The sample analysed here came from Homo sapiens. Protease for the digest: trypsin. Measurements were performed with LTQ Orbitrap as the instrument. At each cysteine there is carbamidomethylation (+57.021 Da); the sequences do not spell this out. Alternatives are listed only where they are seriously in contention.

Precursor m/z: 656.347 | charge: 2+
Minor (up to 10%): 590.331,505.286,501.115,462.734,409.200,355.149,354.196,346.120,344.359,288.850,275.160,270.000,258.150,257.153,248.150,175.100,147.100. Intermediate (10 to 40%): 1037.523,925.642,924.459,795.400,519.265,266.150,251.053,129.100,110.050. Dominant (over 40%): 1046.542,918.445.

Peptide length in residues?
The peptide is 11 residues long.

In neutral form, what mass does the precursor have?
Taking the proton mass 1.00728 off the m/z and then multiplying by 2 gives 1310.679 Da.

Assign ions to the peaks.
y8 at 918.445 | y9 +K at 1046.542 | b7 at 795.400 | b8 +E at 924.459 | b8^2 at 462.734 | b9 +I at 1037.523 | b9^2 at 519.265 | y1-18 at 129.100 | y2-17 at 258.150 | b2-18 at 248.150 | int(SEE) at 346.120

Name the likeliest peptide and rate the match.
#1 HKKGQSEEIQK, probable

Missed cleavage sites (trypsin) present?
2 in total, after K2 and K3.